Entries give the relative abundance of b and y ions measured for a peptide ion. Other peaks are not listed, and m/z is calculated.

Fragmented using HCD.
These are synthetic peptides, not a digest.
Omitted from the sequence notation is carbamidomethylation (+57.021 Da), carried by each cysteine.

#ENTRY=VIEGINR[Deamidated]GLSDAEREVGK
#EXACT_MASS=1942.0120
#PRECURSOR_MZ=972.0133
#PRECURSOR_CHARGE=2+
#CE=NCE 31
mass,int (%),assignment
147.113,2.0,y1
204.134,16.0,y2
213.160,21.0,b2
303.203,8.0,y3
342.202,6.0,b3
399.224,36.0,b4
432.245,4.0,y4
512.308,11.0,b5
580.799,1.0,y11++
588.346,15.0,y5
626.351,8.0,b6
716.363,9.0,y13++
717.389,7.0,y6
772.905,2.0,y14++
783.436,2.0,b7
788.426,33.0,y7
801.416,22.0,y15++
820.916,2.0,b15++
840.457,1.0,b8
865.937,18.0,y16++
870.450,2.0,b16++
903.453,11.0,y8
922.479,6.0,y17++
990.485,28.0,y9
1103.569,13.0,y10
1155.600,1.0,b11
1160.591,100.0,y11
1317.676,5.0,y12
1431.719,14.0,y13
1601.824,2.0,y15
//

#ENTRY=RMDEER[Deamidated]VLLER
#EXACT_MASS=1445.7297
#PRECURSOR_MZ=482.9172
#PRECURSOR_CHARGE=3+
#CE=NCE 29
mass,int (%),assignment
175.119,12.0,y1
209.126,1.0,y3++
265.668,8.0,y4++
288.149,3.0,b2
304.162,20.0,y2
315.203,4.0,y5++
403.176,11.0,b3
409.677,2.0,b6++
417.246,64.0,y3
530.330,100.0,y4
532.218,20.0,b4
629.398,49.0,y5
661.261,43.0,b5
818.346,13.0,b6
917.415,7.0,b7
//

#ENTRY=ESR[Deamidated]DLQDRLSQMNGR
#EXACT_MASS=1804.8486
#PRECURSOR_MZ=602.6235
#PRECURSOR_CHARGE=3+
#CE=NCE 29
mass,int (%),assignment
175.119,2.0,y1
217.082,2.0,b2
232.140,2.0,y2
346.183,4.0,y3
477.224,13.0,y4
481.253,16.0,y8++
538.767,38.0,y9++
602.796,91.0,y10++
605.282,12.0,y5
659.338,50.0,y11++
692.314,10.0,y6
716.852,100.0,y12++
795.394,10.0,y13++
//

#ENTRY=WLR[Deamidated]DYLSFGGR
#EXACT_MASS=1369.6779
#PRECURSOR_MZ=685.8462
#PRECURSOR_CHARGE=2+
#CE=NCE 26
mass,int (%),assignment
175.119,5.0,y1
232.140,4.0,y2
289.162,17.0,y3
300.171,59.0,b2
400.208,1.0,y7++
436.230,20.0,y4
457.256,15.0,b3
523.262,61.0,y5
536.265,17.0,y9++
572.283,7.0,b4
592.807,11.0,y10++
636.346,40.0,y6
799.410,33.0,y7
848.430,2.0,b6
914.437,100.0,y8
1071.522,71.0,y9
1184.606,11.0,y10
//

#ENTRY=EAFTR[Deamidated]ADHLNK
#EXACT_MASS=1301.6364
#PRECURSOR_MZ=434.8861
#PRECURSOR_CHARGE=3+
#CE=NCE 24
mass,int (%),assignment
147.113,11.0,y1
201.087,13.0,b2
256.153,11.0,y4++
261.156,17.0,y2
313.666,9.0,y5++
349.185,67.0,y6++
374.240,10.0,y3
427.728,39.0,y7++
478.251,100.0,y8++
511.299,14.0,y4
551.786,53.0,y9++
587.304,8.0,y10++
626.326,16.0,y5
697.363,52.0,y6
792.352,1.0,b7
854.448,4.0,y7
//

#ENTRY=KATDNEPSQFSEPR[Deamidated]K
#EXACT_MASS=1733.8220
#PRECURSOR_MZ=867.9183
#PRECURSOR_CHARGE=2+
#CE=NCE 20
mass,int (%),assignment
147.113,16.0,y1
200.139,6.0,b2
301.187,4.0,b3
401.251,96.0,y3
416.214,100.0,b4
530.293,8.0,y4
617.325,10.0,y5
659.299,60.0,b6
764.394,8.0,y6
768.352,18.0,y13++
794.866,21.0,b14++
803.871,41.0,y14++
971.443,20.0,b9
1076.537,56.0,y9
1118.511,9.0,b10
1205.580,8.0,y10
1319.623,58.0,y11
1334.586,85.0,b12
//

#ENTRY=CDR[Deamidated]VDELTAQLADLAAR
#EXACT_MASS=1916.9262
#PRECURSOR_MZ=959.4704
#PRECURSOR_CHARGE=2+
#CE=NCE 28
mass,int (%),assignment
175.119,8.0,y1
246.156,13.0,y2
276.065,16.0,b2
317.193,16.0,y3
430.277,21.0,y4
433.150,48.0,b3
532.218,17.0,b4
545.304,18.0,y5
616.341,29.0,y6
647.245,5.0,b5
729.425,34.0,y7
776.288,6.0,b6
857.484,40.0,y8
889.372,4.0,b7
928.521,56.0,y9
990.420,2.0,b8
1029.569,100.0,y10
1061.457,2.0,b9
1142.653,44.0,y11
1189.515,3.0,b10
1271.695,28.0,y12
1302.599,1.0,b11
1386.722,85.0,y13
1485.791,35.0,y14
//